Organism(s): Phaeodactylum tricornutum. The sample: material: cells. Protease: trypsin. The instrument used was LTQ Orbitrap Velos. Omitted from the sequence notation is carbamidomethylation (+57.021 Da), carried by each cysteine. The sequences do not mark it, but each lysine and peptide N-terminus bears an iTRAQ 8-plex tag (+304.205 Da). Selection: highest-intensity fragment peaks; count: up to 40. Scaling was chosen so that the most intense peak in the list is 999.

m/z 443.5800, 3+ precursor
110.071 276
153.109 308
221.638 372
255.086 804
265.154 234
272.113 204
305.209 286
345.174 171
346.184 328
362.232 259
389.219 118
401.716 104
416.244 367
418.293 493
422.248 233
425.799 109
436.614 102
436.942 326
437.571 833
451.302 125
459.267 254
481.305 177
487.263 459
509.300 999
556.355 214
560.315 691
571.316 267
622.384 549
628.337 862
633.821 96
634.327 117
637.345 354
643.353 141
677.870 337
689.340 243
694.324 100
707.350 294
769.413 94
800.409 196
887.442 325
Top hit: GFLM[Oxidation]TINGR
Reliability: very strong, 99%
Next best: none found
Modified residues: oxidation on M4 | Theoretical neutral mass: 1327.7225 Da | Precursor mass error: -3.3 ppm | Explained intensity: 42% | Backbone bonds with an ion: 6 of 8 | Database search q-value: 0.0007 | Observed mass: 1327.718 Da
Annotated peaks:
mz,ion
346.184,y3+
459.267,y4+
560.315,y5+
707.350,y6+
362.232,b1+
509.300,b2+
622.384,b3+
769.413,b4+
643.353,y6-CH4SO+
689.340,y6-H2O+
345.174,y6-H2O++
401.716,y7-H2O++
481.305,a2+
422.248,precursor-CH4SO+++
437.571,precursor-H2O+++